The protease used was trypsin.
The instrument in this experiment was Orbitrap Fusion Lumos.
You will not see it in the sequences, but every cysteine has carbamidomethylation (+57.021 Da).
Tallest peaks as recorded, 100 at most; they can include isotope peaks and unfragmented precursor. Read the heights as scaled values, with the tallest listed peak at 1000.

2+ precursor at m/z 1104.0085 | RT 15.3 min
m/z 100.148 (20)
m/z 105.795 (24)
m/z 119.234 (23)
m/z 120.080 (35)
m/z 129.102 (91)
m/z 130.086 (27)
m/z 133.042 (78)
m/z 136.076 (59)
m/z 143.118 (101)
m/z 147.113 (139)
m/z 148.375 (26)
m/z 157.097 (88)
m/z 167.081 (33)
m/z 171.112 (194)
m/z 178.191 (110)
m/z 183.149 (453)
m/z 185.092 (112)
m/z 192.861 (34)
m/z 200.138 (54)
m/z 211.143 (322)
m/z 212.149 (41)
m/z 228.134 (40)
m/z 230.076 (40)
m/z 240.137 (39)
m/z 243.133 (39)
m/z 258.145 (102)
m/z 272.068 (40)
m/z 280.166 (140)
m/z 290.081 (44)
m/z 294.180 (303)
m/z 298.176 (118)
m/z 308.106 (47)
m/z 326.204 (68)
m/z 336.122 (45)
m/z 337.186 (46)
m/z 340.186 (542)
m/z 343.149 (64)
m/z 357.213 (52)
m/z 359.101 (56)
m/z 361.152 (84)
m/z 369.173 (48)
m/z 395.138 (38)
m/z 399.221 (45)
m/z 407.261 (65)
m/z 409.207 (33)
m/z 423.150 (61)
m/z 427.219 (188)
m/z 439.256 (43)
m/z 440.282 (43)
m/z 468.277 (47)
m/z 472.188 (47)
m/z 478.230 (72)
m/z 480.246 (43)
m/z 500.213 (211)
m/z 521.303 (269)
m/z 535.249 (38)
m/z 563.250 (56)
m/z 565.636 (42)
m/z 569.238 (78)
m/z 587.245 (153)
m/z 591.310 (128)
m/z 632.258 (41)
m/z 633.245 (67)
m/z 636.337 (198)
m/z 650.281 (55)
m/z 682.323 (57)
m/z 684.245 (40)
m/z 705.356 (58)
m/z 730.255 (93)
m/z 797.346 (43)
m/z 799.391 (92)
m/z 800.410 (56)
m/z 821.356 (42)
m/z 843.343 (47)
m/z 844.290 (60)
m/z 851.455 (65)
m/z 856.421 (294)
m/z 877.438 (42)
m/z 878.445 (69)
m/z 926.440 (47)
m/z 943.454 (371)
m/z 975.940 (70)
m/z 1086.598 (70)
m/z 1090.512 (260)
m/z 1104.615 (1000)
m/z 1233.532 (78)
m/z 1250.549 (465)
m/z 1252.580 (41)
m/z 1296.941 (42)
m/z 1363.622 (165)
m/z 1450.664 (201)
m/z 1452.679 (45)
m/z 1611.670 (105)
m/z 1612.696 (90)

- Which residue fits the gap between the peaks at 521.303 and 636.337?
  The peaks are 115.034 apart, matching aspartate (D) with residue mass 115.027.

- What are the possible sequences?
  VASPLECSICFSGYDNIFK, secure, 99%

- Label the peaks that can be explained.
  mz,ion
340.19,int(PLE)
1250.55,y(10)
183.15,int(PL-28)
943.45,y(8)
211.14,int(PL)
294.18,y(2)
856.42,y(7)
521.30,y(4)
1090.51,y(9)
500.21,int(PLEC)
1450.66,y(12)
636.34,y(5)
171.11,b(2)
427.22,int(SPLE)
1363.62,y(11)
587.25,int(PLECS)
280.17,int(SPL-18)
147.11,y(1)
298.18,int(SPL)
185.09,int(SP)
258.15,b(3)
143.12,a(2)
799.39,y(6)
129.10,y(1)-18
157.10,int(SP-28)
361.15,int(CSI)
1233.53,y(10)-17
133.04,immonium C(cam)
407.26,y(3)
423.15,int(SGYD)
136.08,immonium Y
682.32,y(11)^2+
200.14,int(NI-28)
308.11,int(CF)
926.44,y(8)-17
468.28,b(5)
337.19,b(4)-18
290.08,int(EC)
797.35,y(13)-17^2+
212.15,int(PL) 13C
230.08,int(DN)
228.13,int(NI)
272.07,int(EC-18)
240.14,b(3)-18
243.13,int(LE)
395.14,int(CFS)
120.08,immonium F
167.08,int(SP-18)
130.09,y(1)-17

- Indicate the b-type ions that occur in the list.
  b2, b3 and b5.

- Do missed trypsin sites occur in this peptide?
  Missed sites: 0.